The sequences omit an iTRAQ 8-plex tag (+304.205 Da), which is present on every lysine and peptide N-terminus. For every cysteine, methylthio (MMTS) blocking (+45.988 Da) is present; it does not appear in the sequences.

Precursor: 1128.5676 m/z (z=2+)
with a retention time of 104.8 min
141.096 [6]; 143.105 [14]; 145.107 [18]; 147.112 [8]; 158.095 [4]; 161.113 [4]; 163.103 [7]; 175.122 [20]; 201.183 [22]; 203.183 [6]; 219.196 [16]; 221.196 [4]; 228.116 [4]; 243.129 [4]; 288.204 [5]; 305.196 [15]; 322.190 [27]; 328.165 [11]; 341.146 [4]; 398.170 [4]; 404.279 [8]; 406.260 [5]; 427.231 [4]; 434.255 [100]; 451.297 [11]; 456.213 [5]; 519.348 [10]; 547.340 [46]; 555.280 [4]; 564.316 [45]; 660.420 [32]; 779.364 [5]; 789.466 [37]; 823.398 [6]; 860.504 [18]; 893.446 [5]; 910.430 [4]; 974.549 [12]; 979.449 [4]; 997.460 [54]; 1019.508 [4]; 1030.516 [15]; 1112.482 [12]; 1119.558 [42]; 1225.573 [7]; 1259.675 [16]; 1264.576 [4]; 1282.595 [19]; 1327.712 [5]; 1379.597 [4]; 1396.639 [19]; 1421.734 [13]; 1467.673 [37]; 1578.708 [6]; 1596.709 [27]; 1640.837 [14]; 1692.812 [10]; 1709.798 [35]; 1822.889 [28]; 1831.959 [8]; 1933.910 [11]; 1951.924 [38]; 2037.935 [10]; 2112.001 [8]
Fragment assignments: {"158.095": "y1-NH3", "175.122": "y1", "322.190": "y2", "406.260": "a1", "434.255": "b1", "519.348": "a2", "547.340": "b2", "564.316": "y4", "660.420": "b3", "789.466": "b4", "823.398": "y7", "860.504": "b5", "910.430": "y8", "974.549": "b6", "979.449": "y9-H2O", "997.460": "y9", "1112.482": "y10", "1119.558": "precursor-H2O^2", "1225.573": "y11", "1259.675": "b9", "1264.576": "y12-H2O", "1282.595": "y12", "1379.597": "y13-NH3", "1396.639": "y13", "1467.673": "y14", "1578.708": "y15-H2O", "1596.709": "y15", "1692.812": "b14", "1709.798": "y16", "1822.889": "y17"}
Candidates, best first:
1. EILEANGLDSSGSDLEFR: almost certain
Modifications: only the fixed ones; Calculated mass: 2255.1224 Da; Precursor mass error: -0.8 ppm; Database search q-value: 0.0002; From protein: Poly [ADP-ribose] polymerase (LLUT_LOCUS35037, A0AAV1YIX2); Precursor neutral mass: 2255.121 Da; Residues whose order the peaks leave open: G12-D14, L15-E16

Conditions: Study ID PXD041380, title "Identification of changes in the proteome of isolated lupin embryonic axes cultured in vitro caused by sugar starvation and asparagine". The study covers Lupinus albus and Lupinus mutabilis. Experimental condition: material: embryonic axes; time: 96 h in vitro culture; medium: Heller medium. The sample was digested using trypsin. What were the spectra measured on? Q Exactive.